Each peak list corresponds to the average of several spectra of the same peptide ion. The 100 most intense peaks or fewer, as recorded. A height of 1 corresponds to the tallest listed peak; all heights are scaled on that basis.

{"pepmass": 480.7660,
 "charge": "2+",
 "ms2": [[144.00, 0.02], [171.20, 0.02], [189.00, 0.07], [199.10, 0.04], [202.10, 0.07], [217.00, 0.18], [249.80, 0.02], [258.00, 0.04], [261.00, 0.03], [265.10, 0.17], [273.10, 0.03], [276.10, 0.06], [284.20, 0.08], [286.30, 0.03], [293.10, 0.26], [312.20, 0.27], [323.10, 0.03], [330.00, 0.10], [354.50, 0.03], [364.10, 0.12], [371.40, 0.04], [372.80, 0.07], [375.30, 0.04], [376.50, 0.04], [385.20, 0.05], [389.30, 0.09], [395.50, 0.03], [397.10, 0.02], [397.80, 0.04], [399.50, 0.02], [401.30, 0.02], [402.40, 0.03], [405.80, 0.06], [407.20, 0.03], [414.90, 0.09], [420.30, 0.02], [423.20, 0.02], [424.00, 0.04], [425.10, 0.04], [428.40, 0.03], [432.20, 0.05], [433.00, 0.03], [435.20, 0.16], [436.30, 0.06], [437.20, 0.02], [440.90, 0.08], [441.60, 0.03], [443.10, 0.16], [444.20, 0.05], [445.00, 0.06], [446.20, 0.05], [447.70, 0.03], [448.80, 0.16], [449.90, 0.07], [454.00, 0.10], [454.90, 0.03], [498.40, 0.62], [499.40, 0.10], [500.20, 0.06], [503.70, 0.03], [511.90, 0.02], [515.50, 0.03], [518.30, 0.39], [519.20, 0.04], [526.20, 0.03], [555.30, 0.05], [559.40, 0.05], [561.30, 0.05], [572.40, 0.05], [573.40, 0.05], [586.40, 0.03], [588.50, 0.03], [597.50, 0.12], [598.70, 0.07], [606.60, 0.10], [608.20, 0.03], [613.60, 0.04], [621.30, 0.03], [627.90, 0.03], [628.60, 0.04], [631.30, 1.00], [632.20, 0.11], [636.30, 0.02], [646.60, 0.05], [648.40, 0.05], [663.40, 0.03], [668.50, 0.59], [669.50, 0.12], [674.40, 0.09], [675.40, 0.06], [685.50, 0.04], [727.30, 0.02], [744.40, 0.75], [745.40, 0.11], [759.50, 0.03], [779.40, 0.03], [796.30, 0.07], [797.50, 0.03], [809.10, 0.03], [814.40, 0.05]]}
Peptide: DTLIELEK
ID confidence: 0.99
Calculated monoisotopic mass: 959.5175 Da
Intensity explained: 39%
Protein's organism: Schizosaccharomyces pombe
Residues whose order the peaks leave open: D1-T2
Fragment ions:
- y2 +EK, 276.10
- y3 +L, 389.30
- y4 +E, 518.30
- y5 +I, 631.30
- y6 +L, 744.40
- b2 +DT, 217.00
- b3 +L, 330.00
- b4 +I, 443.10
- b7 +ELE, 814.40
- b2-H2O, 199.10
- b3-H2O, 312.20
- a2, 189.00
- b4 13C, 444.20
- y4 13C, 519.20
- y5 13C, 632.20
- y6 13C, 745.40

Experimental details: The sample derives from Schizosaccharomyces pombe. Frag. method: CID. Fragment masses are of low resolution, good to about 0.5 m/z.